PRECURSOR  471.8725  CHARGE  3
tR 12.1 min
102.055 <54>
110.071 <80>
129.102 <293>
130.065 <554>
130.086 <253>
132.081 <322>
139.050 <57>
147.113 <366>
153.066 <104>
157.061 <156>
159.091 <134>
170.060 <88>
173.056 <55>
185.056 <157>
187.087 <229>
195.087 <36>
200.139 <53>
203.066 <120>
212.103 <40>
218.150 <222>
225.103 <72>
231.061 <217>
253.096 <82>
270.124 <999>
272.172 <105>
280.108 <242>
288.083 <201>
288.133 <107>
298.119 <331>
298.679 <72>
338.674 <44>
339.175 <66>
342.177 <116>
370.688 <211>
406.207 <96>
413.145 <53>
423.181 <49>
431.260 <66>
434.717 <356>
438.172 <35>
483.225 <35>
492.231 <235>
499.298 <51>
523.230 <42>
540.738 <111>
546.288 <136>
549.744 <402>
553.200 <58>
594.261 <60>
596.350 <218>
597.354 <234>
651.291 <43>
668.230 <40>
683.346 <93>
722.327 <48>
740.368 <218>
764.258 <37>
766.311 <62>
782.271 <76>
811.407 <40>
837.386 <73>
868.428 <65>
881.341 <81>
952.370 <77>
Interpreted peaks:
mz,ion
102.055,a1
110.071,imm(H)
129.102,y1-H2O
130.086,y1-NH3
147.113,y1
159.091,imm(W)
173.056,internal DG
195.087,internal GH
200.139,y2-H2O
203.066,internal DD-CO
218.150,y2
231.061,internal DD
288.083,internal DDG
288.133,a2
298.119,b2-H2O
342.177,y6 2+
370.688,y7 2+
406.207,y8 2+
413.145,b3-H2O
431.260,y4
434.717,y9 2+
483.225,y10-H2O 2+
492.231,y10 2+
540.738,y11-H2O 2+
546.288,y5
549.744,y11 2+
683.346,y6
740.368,y7
811.407,y8
868.428,y9
Top hit: EWDDGAGHDNVAK
How sure: almost certain, 99%
Formula: C59H84N18O23
Cleavages seen: 10 of 12
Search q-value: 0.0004
Precursor neutral mass: 1412.596 Da
Residues whose order the peaks leave open: E1-W2, N10-V11

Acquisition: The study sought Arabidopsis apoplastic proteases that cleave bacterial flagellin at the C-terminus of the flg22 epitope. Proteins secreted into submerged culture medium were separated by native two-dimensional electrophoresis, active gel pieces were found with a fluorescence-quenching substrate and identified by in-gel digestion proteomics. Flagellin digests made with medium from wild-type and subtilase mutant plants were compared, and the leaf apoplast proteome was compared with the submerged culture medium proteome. The sample: organism: Arabidopsis thaliana; strain: Columbia; material: native 2D gel piece of submerged culture medium; genotype: wild type; medium: B5 liquid medium with 1% sucrose; extract: in-gel Lys-C/trypsin digest. Protease used: trypsin. How were the spectra acquired? On Q Exactive, using HCD.